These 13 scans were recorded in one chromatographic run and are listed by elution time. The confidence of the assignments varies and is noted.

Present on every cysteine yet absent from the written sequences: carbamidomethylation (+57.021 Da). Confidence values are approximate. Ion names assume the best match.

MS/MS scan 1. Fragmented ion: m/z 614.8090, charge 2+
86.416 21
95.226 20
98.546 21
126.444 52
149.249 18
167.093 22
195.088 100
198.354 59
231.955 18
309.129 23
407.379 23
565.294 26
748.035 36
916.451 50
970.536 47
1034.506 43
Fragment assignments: b2 +GH (195.088) | b3 +N (309.129) | y8-CH4SO (970.536) | a2 (167.093)
Possible sequences:
* GHNLVEEM[Oxidation]RK (confidence 60%)

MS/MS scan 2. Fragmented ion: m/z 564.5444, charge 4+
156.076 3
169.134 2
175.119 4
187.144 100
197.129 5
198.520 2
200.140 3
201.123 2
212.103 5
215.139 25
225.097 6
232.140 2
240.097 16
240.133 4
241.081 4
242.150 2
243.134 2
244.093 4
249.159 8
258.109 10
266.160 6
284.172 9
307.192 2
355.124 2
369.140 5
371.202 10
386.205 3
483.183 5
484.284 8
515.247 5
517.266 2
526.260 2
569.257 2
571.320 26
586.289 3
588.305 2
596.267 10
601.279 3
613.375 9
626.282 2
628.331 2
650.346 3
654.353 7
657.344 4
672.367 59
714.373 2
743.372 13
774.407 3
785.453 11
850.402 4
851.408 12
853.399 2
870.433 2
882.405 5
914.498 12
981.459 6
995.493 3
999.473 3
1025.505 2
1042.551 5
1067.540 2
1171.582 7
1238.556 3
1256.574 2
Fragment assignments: y2 +HK (284.172) | y3 +S (371.202) | y4 +L (484.284) | y5 +S (571.320) | y6 +T (672.367) | y7 +I (785.453) | y8 +E (914.498) | y9 +Q (1042.551) | y10 +E (1171.582) | y11 2+ +K (650.346) | y12 2+ +Q (714.373) | b2 +TL (215.139) | b5 +EQE (601.279) | y2-H2O (266.160) | y6-H2O (654.353) | b2-H2O (197.129) | b9-NH3 (1067.540) | a2 (187.144) | internal SL (201.123) | internal SH (225.097) | internal EQ-H2O (240.097) | internal LQ (242.150) | internal LE (243.134) | internal EN (244.093) | internal EQ (258.109) | internal QKE (386.205) | internal KEQE (515.247)
Possible sequences:
* TLEQENLQKEQEITSLSHK (confidence 99%)

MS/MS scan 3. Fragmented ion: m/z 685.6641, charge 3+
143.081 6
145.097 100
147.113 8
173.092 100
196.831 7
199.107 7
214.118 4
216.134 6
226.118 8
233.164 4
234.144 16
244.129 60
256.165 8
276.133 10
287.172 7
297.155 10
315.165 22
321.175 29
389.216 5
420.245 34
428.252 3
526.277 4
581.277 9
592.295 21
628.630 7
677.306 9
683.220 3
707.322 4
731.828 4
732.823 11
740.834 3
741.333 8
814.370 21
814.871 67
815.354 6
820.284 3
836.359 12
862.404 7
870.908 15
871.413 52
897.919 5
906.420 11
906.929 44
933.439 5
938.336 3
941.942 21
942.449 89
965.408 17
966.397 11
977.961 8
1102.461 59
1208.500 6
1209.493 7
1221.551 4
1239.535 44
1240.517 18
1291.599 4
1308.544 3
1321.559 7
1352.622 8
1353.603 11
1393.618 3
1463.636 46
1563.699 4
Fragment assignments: y1 +K (147.113) | y2 +S (234.144) | y3 +S (321.175) | y4 +V (420.245) | y6 +GD (592.295) | y7 +D (707.322) | y8 +E (836.359) | y9 +E (965.408) | y10 +H (1102.461) | y11 +H (1239.535) | y12 +L (1352.622) | y13 2+ +Q (740.834) | y14 2+ +F (814.370) | y15 2+ +L (870.908) | y16 2+ +A (906.420) | y17 2+ +A (941.942) | b2 +TA (173.092) | b3 +A (244.129) | b4 +A (315.165) | b5 +L (428.252) | y13-NH3 (1463.636) | y13-H2O 2+ (731.828) | y15-NH3 2+ (862.404) | y16-NH3 2+ (897.919) | y17-NH3 2+ (933.439) | b3-H2O (226.118) | b4-H2O (297.155) | a2 (145.097) | a3 (216.134) | a4 (287.172) | internal AA (143.081) | internal AAA (214.118) | internal AAL (256.165) | internal FQ (276.133) | internal LFQ (389.216) | internal FQLH (526.277)
Possible sequences:
* TAAALFQLHHEEDGDVSSK (confidence 99%)

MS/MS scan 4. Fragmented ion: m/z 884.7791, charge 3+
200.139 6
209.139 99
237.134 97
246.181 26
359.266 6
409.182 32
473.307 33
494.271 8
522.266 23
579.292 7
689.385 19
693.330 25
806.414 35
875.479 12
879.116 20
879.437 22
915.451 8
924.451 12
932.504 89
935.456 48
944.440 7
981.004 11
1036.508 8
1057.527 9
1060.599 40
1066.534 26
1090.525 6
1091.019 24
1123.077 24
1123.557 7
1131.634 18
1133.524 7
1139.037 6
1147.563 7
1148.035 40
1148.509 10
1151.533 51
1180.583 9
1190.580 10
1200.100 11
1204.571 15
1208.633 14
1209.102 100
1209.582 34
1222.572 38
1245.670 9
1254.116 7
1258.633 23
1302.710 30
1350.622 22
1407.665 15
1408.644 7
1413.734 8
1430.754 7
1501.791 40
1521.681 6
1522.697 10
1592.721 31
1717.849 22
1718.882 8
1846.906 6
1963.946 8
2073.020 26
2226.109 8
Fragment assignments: y2 +VK (246.181) | y3 +L (359.266) | y4 +N (473.307) | y6 +TD (689.385) | y8 +SV (875.479) | y9 +G (932.504) | y10 +K (1060.599) | y11 +A (1131.634) | y12 +N (1245.670) | y13 +G (1302.710) | y14 +Q (1430.754) | y15 +A (1501.791) | y17 +TD (1717.849) | y18 +E (1846.906) | b2 +HV (237.134) | b4 +GD (409.182) | b5 +L (522.266) | b6 +G (579.292) | b7 +N (693.330) | b8 +L (806.414) | b9 +E (935.456) | b10 +T (1036.508) | b11 +D (1151.533) | b12 +A (1222.572) | b13 +Q (1350.622) | b14 +G (1407.665) | b15 +N (1521.681) | b16 +A (1592.721) | b20 (1963.946) | b22 2+ +TD (1090.525) | y14-NH3 (1413.734) | y18-NH3 2+ (915.451) | y21-NH3 2+ (1057.527) | y22-H2O (2226.109) | y24-NH3 2+ (1200.100) | b11-H2O (1133.524) | b12-H2O (1204.571) | b23-NH3 2+ (1139.037) | a2 (209.139) | a5 (494.271) | parent-NH3 3+ (879.116) | internal AK (200.139) | b15 isotope (1522.697)
Possible sequences:
* HVGDLGNLETDAQGNAKGSVTDNLVK (confidence 99%)

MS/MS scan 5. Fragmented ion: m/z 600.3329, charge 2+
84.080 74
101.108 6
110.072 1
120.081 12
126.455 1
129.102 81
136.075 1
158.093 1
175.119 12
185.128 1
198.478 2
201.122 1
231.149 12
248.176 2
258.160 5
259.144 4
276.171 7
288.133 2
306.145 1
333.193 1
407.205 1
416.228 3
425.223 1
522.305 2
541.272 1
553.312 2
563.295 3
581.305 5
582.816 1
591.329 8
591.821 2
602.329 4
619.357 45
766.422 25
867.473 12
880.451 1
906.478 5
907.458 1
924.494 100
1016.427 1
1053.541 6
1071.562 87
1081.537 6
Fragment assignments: y1 +R (175.119) | y4 +FSL (522.305) | y5 +P (619.357) | y6 +F (766.422) | y7 +T (867.473) | y8 +G (924.494) | y9 +F (1071.562) | b2 +KF (276.171) | b3 +G (333.193) | b5 +TF (581.305) | y1-NH3 (158.093) | y5-NH3 (602.329) | y8-H2O (906.478) | b2-H2O (258.160) | b2-NH3 (259.144) | b4-H2O (416.228) | b5-H2O (563.295) | a1 (101.108) | a2 (248.176) | a5 (553.312) | parent-H2O 2+ (591.329) | parent-NH3 2+ (591.821) | internal SL (201.122) | internal FGT-H2O (288.133) | internal FGT (306.145) | imm. K-NH3 (84.080) | imm. F (120.081)
Possible sequences:
* KFGTFPFSLR (confidence 99%)

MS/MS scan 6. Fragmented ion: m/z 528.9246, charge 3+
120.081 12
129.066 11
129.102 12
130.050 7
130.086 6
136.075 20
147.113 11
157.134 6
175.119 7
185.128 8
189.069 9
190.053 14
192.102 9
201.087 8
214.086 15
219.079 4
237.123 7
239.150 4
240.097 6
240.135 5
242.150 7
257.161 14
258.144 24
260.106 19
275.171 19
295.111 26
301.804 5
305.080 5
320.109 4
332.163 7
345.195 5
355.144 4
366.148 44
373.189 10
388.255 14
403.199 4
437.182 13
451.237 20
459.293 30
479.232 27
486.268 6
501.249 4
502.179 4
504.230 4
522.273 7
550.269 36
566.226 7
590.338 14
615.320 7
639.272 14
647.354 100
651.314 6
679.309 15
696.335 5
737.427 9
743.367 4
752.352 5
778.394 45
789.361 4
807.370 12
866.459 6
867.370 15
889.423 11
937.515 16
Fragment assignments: y1 +K (147.113) | y2 +Q (275.171) | y3 +L (388.255) | y4 +A (459.293) | y5 +M (590.338) | y6 +G (647.354) | y7 +M (778.394) | b2 +FM[Oxidation] (295.111) | b3 +A (366.148) | b4 +I (479.232) | b5 +A (550.269) | b6 +E (679.309) | b7 +Q (807.370) | y1-H2O (129.102) | y1-NH3 (130.086) | y2-H2O (257.161) | y2-NH3 (258.144) | y8-NH3 (889.423) | b5-CH4SO (486.268) | b7-CH4SO (743.367) | b7-H2O (789.361) | a4 (451.237) | a5 (522.273) | a6 (651.314) | internal AI-CO (157.134) | internal AI (185.128) | internal MG (189.069) | internal AE (201.087) | internal M[Oxidation]A (219.079) | internal LQ (242.150) | internal QM (260.106) | internal MGM (320.109) | internal M[Oxidation]AI (332.163) | internal GMAL (373.189) | internal M[Oxidation]AIA (403.199) | imm. F (120.081)
Possible sequences:
* FM[Oxidation]AIAEQMGMALQK (confidence 99%)

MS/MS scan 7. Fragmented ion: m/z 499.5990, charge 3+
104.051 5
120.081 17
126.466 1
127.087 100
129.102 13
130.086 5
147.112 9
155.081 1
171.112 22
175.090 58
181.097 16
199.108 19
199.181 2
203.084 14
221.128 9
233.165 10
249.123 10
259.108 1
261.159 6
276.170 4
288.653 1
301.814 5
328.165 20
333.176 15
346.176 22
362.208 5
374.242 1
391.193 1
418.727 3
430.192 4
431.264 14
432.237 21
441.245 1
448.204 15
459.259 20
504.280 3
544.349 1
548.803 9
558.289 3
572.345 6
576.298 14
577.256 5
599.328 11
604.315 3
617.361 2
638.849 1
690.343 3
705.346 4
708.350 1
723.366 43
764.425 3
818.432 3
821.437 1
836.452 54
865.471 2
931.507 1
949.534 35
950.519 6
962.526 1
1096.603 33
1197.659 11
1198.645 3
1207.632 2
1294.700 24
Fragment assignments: y1 +K (147.112) | y3 +GE (333.176) | y4 +D (448.204) | y5 +K (576.298) | y5 2+ (288.653) | y6 +F (723.366) | y7 +I (836.452) | y7 2+ (418.727) | y8 +I (949.534) | y9 +F (1096.603) | y9 2+ (548.803) | y10 +T (1197.659) | y10 2+ (599.328) | y11 +P (1294.700) | y11 3+ (432.237) | b2 +AM (203.084) | y1-H2O (129.102) | y1-NH3 (130.086) | y4-H2O (430.192) | y5-H2O (558.289) | y7-H2O (818.432) | y11-H2O 2+ (638.849) | a2 (175.090) | internal PT-CO (171.112) | internal PT-H2O (181.097) | internal PT (199.108) | internal TF-CO (221.128) | internal FI-CO (233.165) | internal TF (249.123) | internal FI (261.159) | internal FK (276.170) | internal PTF-H2O (328.165) | internal PTF (346.176) | internal TFI (362.208) | internal FII (374.242) | internal PTFI (459.259) | internal IFKD (504.280) | internal PTFII (572.345) | imm. M (104.051) | imm. F (120.081)
Possible sequences:
* AMPTFIIFKDGEK (confidence 99%)

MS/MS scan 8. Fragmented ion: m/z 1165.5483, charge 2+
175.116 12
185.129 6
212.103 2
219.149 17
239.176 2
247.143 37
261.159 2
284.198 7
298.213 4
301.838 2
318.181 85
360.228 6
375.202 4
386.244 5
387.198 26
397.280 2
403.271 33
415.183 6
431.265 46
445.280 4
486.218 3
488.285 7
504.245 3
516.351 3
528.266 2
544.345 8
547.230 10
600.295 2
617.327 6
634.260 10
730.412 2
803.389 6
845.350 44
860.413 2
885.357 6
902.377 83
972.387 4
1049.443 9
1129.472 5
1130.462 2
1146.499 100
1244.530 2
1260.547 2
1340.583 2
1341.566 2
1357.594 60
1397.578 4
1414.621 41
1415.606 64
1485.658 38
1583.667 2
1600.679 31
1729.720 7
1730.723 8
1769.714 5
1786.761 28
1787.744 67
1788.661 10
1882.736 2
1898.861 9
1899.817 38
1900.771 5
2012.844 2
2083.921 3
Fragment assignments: y1 +R (175.116) | y3 +PD (387.198) | y4 +C (547.230) | y5 +S (634.260) | y7 +PN (845.350) | y8 +G (902.377) | y9 +F (1049.443) | y10 +P (1146.499) | y11 +N (1260.547) | y12 +P (1357.594) | y13 +G (1414.621) | y14 +A (1485.658) | y15 +D (1600.679) | y16 +E (1729.720) | y18 +IG (1899.817) | b2 +FV (247.143) | b3 +A (318.181) | b4 +I (431.265) | b5 +I (544.345) | b7 +GE (730.412) | y8-NH3 (885.357) | y10-NH3 (1129.472) | y13-NH3 (1397.578) | y15-NH3 (1583.667) | y17-NH3 (1769.714) | a2 (219.149) | a4 (403.271) | a5 (516.351) | internal AI (185.129) | internal PN (212.103) | internal VAI (284.198) | internal AII (298.213) | internal VAII (397.280) | internal IGED (415.183) | y16 isotope (1730.723)
Possible sequences:
* FVAIIGEDAGPNPFGPNSCPDR (confidence 99%)

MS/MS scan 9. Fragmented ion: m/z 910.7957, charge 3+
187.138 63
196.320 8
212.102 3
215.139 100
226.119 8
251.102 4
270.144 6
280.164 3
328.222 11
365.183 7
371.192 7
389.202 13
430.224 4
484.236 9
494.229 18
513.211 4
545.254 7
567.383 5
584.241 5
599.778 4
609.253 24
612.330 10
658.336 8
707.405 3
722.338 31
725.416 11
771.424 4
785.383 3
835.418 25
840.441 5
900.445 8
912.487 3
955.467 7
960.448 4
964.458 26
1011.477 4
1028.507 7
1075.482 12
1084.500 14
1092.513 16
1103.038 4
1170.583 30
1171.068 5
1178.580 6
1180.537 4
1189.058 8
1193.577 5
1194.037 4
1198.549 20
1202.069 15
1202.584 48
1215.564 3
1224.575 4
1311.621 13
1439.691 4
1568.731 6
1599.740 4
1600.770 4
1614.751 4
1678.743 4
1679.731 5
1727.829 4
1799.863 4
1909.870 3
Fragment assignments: y3 +M[Oxidation]AK (365.183) | y4 +E (494.229) | y5 +D (609.253) | y6 +L (722.338) | y7 +L (835.418) | y8 +E (964.458) | y9 +Q (1092.513) | y14 (1678.743) | y16 2+ +KI (960.448) | y21 2+ (1202.069) | b2 +TL (215.139) | b3 +I (328.222) | y4-CH4SO (430.224) | y5-CH4SO (545.254) | y6-CH4SO (658.336) | y7-CH4SO (771.424) | y9-NH3 (1075.482) | y14-CH4SO (1614.751) | y15-CH4SO (1727.829) | y21-NH3 2+ (1193.577) | internal LQE (371.192) | internal PSLAD (484.236) | internal PSLADK (612.330)
Possible sequences:
* TLIPSLADKIDDENLQELLDEM[Oxidation]AK (confidence 90%)

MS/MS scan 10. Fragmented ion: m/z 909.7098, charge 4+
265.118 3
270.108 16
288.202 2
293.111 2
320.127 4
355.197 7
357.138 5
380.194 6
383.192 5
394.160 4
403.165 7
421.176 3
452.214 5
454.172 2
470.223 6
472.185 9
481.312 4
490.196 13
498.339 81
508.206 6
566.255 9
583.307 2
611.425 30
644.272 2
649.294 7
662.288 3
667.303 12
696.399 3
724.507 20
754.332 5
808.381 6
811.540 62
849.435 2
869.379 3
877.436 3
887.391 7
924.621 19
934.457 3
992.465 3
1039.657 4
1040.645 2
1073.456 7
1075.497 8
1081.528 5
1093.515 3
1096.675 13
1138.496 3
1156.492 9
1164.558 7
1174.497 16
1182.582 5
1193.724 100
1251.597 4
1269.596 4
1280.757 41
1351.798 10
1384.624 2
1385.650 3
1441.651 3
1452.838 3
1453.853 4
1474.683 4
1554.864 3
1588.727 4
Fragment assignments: y2 +LR (288.202) | y4 +PI (498.339) | y5 +I (611.425) | y6 +L (724.507) | y7 +S (811.540) | y8 +I (924.621) | y9 +D (1039.657) | y10 +G (1096.675) | y11 +P (1193.724) | y12 +S (1280.757) | y13 +A (1351.798) | y14 +T (1452.838) | b3 +AM[Oxidation]T (320.127) | b4 +T (421.176) | b5 +S (508.206) | b7 +PG (662.288) | b9 +PQ (887.391) | b11 +GE (1073.456) | b12 +T (1174.497) | b14 +PL (1384.624) | b15 +G (1441.651) | b16 +F (1588.727) | y4-NH3 (481.312) | b4-H2O (403.165) | b5-H2O (490.196) | b7-H2O (644.272) | b9-H2O (869.379) | b12-H2O (1156.492) | internal TY (265.118) | internal PGD (270.108) | internal YE (293.111) | internal SPGD (357.138) | internal PGPQ (380.194) | internal PGDI (383.192) | internal TYE (394.160) | internal PGDIS (470.223) | internal PGPQGE (566.255) | internal PGDISL (583.307) | y14 isotope (1453.853)
Possible sequences:
* AM[Oxidation]TTSPGPQGETPLGFTYETTTASPGDISLIPILR (confidence 99%)

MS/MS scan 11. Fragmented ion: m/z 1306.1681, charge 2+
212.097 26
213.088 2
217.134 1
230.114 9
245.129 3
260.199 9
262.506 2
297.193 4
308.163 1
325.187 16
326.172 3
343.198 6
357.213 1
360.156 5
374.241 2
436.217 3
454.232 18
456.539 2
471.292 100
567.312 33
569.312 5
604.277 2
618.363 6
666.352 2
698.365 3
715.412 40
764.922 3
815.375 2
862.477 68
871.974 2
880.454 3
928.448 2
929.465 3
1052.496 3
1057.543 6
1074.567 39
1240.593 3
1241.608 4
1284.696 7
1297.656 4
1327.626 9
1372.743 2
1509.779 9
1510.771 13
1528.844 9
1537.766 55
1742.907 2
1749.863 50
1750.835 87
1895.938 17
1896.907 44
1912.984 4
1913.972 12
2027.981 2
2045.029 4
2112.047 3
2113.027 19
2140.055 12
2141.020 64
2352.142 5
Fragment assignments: y2 +IK (260.199) | y3 +N (374.241) | y4 +P (471.292) | y5 +F (618.363) | y6 +P (715.412) | y7 +F (862.477) | y9 +PD (1074.567) | y11 +PL (1284.696) | y17 (1913.972) | y18 +M (2045.029) | b3 +[Gln->pyro-Glu]-QIT (326.172) | b4 +Q (454.232) | b5 +L (567.312) | b6 +M (698.365) | b11 (1240.593) | b12 +S (1327.626) | b14 +PL (1537.766) | b16 +PD (1749.863) | b17 +F (1896.907) | b19 +PF (2141.020) | b21 +PN (2352.142) | y3-NH3 (357.213) | y9-NH3 (1057.543) | y17-H2O (1895.938) | y18-NH3 (2027.981) | y19-H2O (2140.055) | b3-H2O (308.163) | b4-H2O (436.217) | a14 (1509.779) | parent-NH3 2+ (1297.656) | internal PD (213.088) | internal TQ (230.114) | internal LM (245.129) | internal PNI (325.187) | internal ITQ (343.198) | internal PDF (360.156) | internal PDFPF (604.277) | a14 isotope (1510.771)
Possible sequences:
* [Gln->pyro-Glu]-QITQLMGDVDRSPLPDFPFPNIK (confidence 99%)

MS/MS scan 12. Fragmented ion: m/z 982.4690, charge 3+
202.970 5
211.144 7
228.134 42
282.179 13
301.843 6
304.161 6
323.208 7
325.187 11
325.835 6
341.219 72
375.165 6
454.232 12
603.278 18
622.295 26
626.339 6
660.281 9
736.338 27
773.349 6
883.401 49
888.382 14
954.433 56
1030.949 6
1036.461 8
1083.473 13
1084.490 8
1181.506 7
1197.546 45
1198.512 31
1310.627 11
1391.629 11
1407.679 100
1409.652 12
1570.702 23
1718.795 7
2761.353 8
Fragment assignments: y2 +ER (304.161) | y6 (622.295) | y7 +N (736.338) | y8 +F (883.401) | y9 +A (954.433) | y10 +E (1083.473) | y11 +N (1197.546) | y12 +L (1310.627) | y13 +P (1407.679) | y14 +Y (1570.702) | b2 +NL (228.134) | b3 +L (341.219) | b6 +PGM (626.339) | b3-H2O (323.208) | internal LP (211.144) | internal PLN (325.187) | internal PNY (375.165) | internal PLNE (454.232) | internal PNYLD (603.278) | internal PGMPNY (660.281)
Possible sequences:
* NLLPGMPNYLDFYPLNEAFNGGGFER (confidence 99%)

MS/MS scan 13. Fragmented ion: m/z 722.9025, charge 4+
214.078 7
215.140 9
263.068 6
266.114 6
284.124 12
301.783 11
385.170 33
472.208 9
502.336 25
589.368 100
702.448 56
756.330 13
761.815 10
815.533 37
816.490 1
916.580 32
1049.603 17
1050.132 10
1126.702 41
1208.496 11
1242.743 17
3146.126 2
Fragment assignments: y4 (502.336) | y5 +S (589.368) | y6 +L (702.448) | y7 +L (815.533) | y8 +T (916.580) | y10 +PI (1126.702) | b3-H2O (284.124) | b4-H2O (385.170) | b5-H2O (472.208) | internal TI (215.140)
Possible sequences:
* [Acetyl]-ASTTSSSGAPTTTTIIKDPITLLSTILR (confidence 60%)

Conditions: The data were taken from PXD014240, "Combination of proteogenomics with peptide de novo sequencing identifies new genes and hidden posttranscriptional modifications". Species: Sordaria macrospora. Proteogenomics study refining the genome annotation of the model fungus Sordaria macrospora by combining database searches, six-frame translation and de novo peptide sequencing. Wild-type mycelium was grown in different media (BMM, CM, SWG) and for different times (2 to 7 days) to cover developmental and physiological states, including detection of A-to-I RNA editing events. Sample conditions: strain: R19027 (wild type); genotype: wild type; genome: PRJNA391581; material: mycelium; time: 7 days; medium: BMM liquid medium; method: trypsin digestion, pH 8. The protease here was trypsin.